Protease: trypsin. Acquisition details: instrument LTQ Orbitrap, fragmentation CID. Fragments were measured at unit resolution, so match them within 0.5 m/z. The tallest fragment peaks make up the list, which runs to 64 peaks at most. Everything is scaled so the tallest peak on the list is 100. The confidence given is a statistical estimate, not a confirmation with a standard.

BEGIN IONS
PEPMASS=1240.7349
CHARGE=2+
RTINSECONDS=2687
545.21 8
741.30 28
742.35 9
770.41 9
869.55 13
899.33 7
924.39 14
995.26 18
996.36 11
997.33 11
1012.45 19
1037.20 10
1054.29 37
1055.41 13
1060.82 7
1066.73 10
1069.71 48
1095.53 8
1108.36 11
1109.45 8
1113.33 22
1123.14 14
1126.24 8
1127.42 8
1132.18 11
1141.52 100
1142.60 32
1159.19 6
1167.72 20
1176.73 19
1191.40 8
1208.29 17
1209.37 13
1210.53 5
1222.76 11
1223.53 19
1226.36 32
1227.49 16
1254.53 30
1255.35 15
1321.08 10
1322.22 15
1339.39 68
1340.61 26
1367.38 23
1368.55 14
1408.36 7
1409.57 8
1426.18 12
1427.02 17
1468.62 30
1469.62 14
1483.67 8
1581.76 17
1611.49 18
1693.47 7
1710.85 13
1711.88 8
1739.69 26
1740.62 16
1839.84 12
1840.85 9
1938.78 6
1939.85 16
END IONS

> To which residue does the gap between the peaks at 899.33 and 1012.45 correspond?
A residue mass of 113.08, that of leucine or isoleucine (L/I), matches the observed gap of 113.12.

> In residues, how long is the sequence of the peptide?
Length: 23 residues.

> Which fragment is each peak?
545.21: y5, 741.30: y7, 869.55: y8, 1054.29: y10, 1141.52: y11, 1254.53: y12, 1367.38: y13, 1468.62: y14, 1581.76: y15, 1710.85: y16, 1839.84: y17, 1938.78: y18, 1069.71: y20^2+, 770.41: b7, 899.33: b8, 1012.45: b9, 1113.33: b10, 1226.36: b11, 1339.39: b12, 1483.67: b14, 1611.49: b15, 1739.69: b16, 1132.18: b21^2+, 1167.72: b22^2+, 995.26: b9-NH3, 1095.53: b10-H2O, 1208.29: b11-H2O, 1408.36: b13-H2O, 1409.57: b13-NH3, 742.35: y7 iso1, 996.36: b9-NH3 iso1, 1055.41: y10 iso1, 1142.60: y11 iso1, 1227.49: b11 iso1, 1255.35: y12 iso1, 1368.55: y13 iso1, 1469.62: y14 iso1, 1711.88: y16 iso1, 1740.62: b16 iso1, 1840.85: y17 iso1

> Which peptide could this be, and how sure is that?
NLDKAVEELTLISGQKPVITLAK
Estimated confidence: 0.99
Also possible: none

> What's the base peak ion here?
Peak m/z 1141.52 -> y11: the last 11 residues (SGQKPVITLAK), charge 1+.